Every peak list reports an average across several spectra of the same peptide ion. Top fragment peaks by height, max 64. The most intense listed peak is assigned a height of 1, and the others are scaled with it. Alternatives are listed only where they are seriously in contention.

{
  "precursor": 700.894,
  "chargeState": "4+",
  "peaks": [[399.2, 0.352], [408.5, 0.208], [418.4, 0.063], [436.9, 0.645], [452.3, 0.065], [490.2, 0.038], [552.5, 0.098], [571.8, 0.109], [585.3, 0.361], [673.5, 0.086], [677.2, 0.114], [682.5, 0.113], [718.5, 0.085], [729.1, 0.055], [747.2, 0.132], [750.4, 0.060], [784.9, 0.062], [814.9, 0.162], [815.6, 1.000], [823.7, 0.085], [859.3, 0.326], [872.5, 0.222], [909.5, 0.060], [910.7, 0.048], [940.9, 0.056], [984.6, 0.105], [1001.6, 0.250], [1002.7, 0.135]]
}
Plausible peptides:
  [iTRAQ8plex]-GQVLAVVGGGDTATEEALYLTK[iTRAQ8plex] (0.60)
Peak assignments:
- 436.9: b6^2
- 490.2: b2
- 552.5: y2
- 571.8: y7^2 or b10^2
- 872.5: b6

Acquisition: The origin of the sample is Arabidopsis thaliana. Fragmentation was done with CID. MS2 resolution: low (0.5 m/z tolerance).